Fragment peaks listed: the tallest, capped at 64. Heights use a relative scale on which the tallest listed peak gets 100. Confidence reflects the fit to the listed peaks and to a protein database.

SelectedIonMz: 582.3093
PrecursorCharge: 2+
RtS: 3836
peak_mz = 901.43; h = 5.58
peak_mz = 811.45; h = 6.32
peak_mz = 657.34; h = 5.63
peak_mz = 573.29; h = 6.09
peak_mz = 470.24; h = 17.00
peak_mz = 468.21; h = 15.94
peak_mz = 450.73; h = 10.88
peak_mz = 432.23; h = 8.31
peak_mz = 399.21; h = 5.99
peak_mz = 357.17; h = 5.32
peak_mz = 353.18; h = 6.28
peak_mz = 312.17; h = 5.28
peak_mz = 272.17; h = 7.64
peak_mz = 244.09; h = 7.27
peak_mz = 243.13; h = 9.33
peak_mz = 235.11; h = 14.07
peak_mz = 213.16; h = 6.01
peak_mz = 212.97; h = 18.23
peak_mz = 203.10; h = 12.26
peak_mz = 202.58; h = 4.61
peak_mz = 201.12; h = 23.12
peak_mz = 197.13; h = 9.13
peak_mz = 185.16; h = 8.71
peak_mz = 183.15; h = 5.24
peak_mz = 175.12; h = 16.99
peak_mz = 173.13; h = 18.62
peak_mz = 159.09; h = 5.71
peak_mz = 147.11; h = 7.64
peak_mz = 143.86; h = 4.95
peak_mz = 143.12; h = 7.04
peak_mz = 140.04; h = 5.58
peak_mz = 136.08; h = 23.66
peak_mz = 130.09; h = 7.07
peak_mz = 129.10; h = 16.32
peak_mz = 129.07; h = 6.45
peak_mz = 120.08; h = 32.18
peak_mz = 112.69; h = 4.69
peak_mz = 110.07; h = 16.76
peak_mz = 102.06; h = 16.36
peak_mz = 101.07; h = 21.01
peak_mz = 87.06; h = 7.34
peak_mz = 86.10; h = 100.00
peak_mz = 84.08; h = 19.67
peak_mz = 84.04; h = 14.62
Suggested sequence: (-17.03)-QIQDLLASHR 98%
Mods: cyclisation to pyroglutamate on the N-terminus
Molecular formula: C50H82N16O16
Matched intensity: 42%
Bonds covered: 6 of 9
Protein match: Transforming growth factor beta receptor associated protein 1 (TGFBRAP1, A0AAA9TU88)
Location: 364-373
Measured neutral mass: 1162.604 Da
Fragment matches:
175.12,y1
312.17,y2
399.21,y3
470.24,y4
811.45,y7
353.18,b3
468.21,b4
84.04,a1
197.13,a2
357.17,int. IQD
86.10,immonium L/I
101.07,immonium Q
110.07,immonium H

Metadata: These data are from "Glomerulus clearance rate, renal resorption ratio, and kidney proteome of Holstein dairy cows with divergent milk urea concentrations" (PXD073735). Biological source: Bos taurus. Recorded for this sample: strain: German Holstein; material: kidney cortex and medulla; medium: total mixed ration, 15% crude protein. enzyme=trypsin. The mass spectrometer was Q Exactive HF.